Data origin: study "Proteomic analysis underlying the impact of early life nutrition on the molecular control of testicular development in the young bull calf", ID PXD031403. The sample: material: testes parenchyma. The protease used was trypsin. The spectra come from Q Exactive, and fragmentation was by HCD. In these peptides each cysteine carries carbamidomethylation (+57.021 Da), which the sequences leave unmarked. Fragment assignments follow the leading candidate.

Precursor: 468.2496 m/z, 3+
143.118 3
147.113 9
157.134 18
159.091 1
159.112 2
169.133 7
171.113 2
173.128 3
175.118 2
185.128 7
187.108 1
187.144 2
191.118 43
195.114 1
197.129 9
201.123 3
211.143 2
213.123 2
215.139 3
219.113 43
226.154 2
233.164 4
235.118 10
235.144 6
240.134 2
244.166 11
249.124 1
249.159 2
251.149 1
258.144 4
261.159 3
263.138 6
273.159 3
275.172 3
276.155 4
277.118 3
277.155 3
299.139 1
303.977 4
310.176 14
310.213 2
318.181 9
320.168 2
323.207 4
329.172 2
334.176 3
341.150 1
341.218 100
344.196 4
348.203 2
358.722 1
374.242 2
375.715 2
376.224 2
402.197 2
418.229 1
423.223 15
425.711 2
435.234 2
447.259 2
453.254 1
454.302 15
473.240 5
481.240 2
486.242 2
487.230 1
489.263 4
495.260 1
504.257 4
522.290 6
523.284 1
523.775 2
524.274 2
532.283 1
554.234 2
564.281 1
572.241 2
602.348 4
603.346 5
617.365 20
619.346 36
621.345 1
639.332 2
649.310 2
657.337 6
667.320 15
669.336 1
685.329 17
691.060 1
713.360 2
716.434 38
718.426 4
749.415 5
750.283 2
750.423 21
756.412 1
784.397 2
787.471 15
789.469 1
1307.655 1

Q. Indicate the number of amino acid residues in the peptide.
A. It has 12 residues.

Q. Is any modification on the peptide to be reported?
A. No reportable modification.

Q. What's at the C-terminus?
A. K, that is, lysine.

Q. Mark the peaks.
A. 147.11 y1 | 235.12 b2 | 258.14 y2-H2O | 276.16 y2 | 310.18 y5++ | 344.20 PVF internal | 348.20 b3 | 423.22 y3 | 435.23 b4 | 473.24 PVFE internal | 504.26 b5-H2O | 522.29 y4 | 619.35 y5 | 657.34 a6 | 667.32 b6-H2O | 685.33 b6 | 784.40 b7

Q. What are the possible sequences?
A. PHISSYVPVFEK
Est. probability: 99%
Other possibilities: n/a